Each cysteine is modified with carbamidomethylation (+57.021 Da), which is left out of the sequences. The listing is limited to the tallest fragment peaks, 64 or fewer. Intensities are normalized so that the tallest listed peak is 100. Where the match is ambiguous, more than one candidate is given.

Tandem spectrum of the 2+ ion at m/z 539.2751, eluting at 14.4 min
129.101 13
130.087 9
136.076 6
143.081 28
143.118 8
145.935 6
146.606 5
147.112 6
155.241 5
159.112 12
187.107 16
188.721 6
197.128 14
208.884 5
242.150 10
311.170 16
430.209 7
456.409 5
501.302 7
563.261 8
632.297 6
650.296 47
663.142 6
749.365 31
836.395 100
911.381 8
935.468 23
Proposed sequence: AAVSVSDETAK
Assignment confidence: 0.99
PTMs: none | Calculated mass: 1076.5350 Da | Explained intensity: 77% | Bond coverage: 6 of 10 | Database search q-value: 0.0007 | From protein: AN1-type domain-containing protein (mstr-1, Q19723) | Residues: 77-87 | Protein's organism: Caenorhabditis elegans | Order not fixed by the main ion series: D7-A10
Fragment ions: 129.10 = y1-H2O, 130.09 = y1-NH3, 143.08 = b2, 147.11 = y1, 159.11 = int. VS-CO, 187.11 = int. VS, 242.15 = b3, 311.17 = b4-H2O, 563.26 = y5, 650.30 = y6, 749.37 = y7, 836.40 = y8, 935.47 = y9

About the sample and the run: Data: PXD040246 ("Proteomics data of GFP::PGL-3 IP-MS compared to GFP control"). Sample source (organism): Caenorhabditis elegans. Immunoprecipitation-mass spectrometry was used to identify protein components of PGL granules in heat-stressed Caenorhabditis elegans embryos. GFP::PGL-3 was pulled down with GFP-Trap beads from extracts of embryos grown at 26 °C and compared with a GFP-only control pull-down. The digestion used trypsin. Tandem mass spectra were obtained on Orbitrap Exploris 480 by means of HCD fragmentation.